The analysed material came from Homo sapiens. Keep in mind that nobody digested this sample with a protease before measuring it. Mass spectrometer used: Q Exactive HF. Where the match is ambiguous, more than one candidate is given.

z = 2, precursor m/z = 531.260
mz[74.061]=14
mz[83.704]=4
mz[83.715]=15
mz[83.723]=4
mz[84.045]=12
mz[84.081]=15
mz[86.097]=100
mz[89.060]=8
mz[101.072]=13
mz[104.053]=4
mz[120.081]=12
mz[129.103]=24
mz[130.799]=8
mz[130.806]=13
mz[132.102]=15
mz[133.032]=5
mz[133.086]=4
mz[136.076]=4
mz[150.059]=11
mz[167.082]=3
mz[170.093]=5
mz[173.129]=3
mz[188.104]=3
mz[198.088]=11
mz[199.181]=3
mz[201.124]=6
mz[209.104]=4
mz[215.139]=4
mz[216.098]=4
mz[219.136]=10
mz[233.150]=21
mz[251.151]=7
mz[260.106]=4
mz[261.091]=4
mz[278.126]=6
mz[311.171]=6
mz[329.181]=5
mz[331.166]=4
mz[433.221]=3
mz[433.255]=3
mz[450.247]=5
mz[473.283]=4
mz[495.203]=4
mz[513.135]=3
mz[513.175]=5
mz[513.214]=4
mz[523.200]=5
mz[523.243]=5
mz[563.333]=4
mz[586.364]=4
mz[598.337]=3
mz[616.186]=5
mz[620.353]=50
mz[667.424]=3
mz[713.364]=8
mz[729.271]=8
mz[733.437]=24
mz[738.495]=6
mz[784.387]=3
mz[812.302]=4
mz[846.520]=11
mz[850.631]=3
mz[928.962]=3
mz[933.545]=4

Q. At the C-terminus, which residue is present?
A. Methionine [M].

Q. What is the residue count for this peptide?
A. Residues: 9.

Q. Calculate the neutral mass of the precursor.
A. Evaluating 2 × (m/z − 1.00728) gives 1060.505 Da.

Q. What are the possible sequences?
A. IHSLFDAQM, 0.98

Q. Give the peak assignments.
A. 84.045 [imm Q-NH3] | 86.097 [imm L/I] | 101.072 [imm Q] | 104.053 [imm M] | 120.081 [imm F] | 150.059 [y1] | 251.151 [b2] | 260.106 [y2-H2O] | 261.091 [y2-NH3] | 433.255 [b4-H2O] | 598.337 [b5] | 713.364 [b6]

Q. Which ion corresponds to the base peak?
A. m/z 86.097 corresponds to imm L/I, i.e. the immonium ion of leucine or isoleucine.